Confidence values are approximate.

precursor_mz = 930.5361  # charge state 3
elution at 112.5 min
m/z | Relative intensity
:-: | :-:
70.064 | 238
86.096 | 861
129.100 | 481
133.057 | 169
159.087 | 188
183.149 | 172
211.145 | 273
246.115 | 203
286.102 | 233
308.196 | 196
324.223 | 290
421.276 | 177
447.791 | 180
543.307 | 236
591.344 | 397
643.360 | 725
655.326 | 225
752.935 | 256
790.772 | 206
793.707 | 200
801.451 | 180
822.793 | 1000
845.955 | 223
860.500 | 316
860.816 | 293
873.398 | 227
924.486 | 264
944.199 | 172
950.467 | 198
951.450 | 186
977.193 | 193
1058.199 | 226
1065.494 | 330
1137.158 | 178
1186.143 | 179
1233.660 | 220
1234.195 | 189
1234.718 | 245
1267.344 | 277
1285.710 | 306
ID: LPLPPPPPLPEKLDPPIVTLDDLFR
Certainty: possible
Alternative assignments: none in contention
Neutral mass: 2788.586 Da
Peak labels: y11 1285.710, y11^2+ 643.360, y22^3+ 822.793, b2 211.145, b3 324.223, b4 421.276, b14^2+ 752.935, b23^2+ 1234.718, a2 183.149, int PLP 308.196, P immonium 70.064, L/I immonium 86.096

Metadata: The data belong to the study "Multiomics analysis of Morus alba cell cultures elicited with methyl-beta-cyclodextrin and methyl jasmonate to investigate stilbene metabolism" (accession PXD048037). The sample derives from Morus alba. Conditions of this sample: material: suspension culture cells; extract: total protein, phenol extraction, tryptic digest. Digest: trypsin. The peptide ions were fragmented by CID; the mass spectrometer was 6550 iFunnel Q-TOF LC/MS.